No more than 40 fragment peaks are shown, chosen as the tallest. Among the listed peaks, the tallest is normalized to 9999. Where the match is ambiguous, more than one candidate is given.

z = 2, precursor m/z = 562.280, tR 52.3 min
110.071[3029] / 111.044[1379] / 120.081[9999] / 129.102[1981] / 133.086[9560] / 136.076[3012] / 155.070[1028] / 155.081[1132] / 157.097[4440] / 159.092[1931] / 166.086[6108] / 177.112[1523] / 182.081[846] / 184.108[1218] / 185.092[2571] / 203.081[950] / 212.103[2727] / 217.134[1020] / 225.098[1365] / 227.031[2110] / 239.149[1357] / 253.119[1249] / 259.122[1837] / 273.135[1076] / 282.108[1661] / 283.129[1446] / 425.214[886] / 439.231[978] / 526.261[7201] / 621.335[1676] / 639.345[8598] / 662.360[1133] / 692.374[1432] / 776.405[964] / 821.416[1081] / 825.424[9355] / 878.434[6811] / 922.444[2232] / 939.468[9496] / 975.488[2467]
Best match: SPNWLSRTY
ID confidence: confident, 99%
Modifications: none; Intensity explained: 49%; Bonds covered: 7 of 8; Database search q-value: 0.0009; Protein: Zinc finger SWIM domain-containing protein 8 (ZSWIM8, A7E2V4); Protein positions: 1296-1304; Protein's organism: Homo sapiens; Neutral mass: 1122.545 Da
Peak assignments: 182.081: y1 | 283.129: y2 | 439.231: y3 | 526.261: y4 | 639.345: y5 | 825.424: y6 | 939.468: y7 | 185.092: b2 | 621.335: y5-18 | 922.444: y7-17 | 282.108: b3-17 | 157.097: a2 | 184.108: internal PN-28 | 212.103: internal PN | 136.076: imm(Y) | 159.092: imm(W)

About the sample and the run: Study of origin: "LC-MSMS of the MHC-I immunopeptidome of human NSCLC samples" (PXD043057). Material from Homo sapiens was analysed. The sample: material: lung tumor tissue; clinical group: non-small cell lung carcinoma; extract: MHC class I immunoprecipitation (W6/32), eluted peptides. Digestion enzyme: none used. Source instrument: orbitrap.